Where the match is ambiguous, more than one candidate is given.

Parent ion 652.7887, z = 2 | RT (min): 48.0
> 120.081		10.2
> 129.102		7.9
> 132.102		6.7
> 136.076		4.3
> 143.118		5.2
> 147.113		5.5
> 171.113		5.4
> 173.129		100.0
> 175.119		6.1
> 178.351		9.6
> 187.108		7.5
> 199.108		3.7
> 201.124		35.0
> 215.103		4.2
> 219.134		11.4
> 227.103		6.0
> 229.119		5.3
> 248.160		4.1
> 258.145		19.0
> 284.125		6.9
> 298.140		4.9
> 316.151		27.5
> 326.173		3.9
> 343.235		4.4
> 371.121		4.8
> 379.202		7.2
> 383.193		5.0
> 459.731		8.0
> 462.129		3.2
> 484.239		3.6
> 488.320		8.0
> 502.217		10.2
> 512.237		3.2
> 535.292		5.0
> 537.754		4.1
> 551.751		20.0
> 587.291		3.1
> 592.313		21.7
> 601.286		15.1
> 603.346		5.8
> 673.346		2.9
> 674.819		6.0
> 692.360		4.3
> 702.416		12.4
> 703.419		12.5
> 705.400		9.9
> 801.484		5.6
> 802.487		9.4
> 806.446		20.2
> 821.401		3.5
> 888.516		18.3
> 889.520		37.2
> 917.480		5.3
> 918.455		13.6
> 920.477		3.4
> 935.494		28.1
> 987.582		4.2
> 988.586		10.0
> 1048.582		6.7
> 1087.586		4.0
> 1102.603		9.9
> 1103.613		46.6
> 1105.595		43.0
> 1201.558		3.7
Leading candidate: ADDC(+57.02)IGPEVESL [0.55]
Measured neutral mass: 1303.563 Da
Identified fragments:
132.102	y(1)
201.124	y(2)-18
219.134	y(2)
462.129	b(4)
673.346	y(6)

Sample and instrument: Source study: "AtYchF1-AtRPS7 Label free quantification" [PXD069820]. Sample origin: Arabidopsis thaliana. Recorded for this sample: material: whole seedlings; time: 11 days old. Digestion protease: trypsin. Data were collected with HCD fragmentation on Orbitrap Fusion Lumos.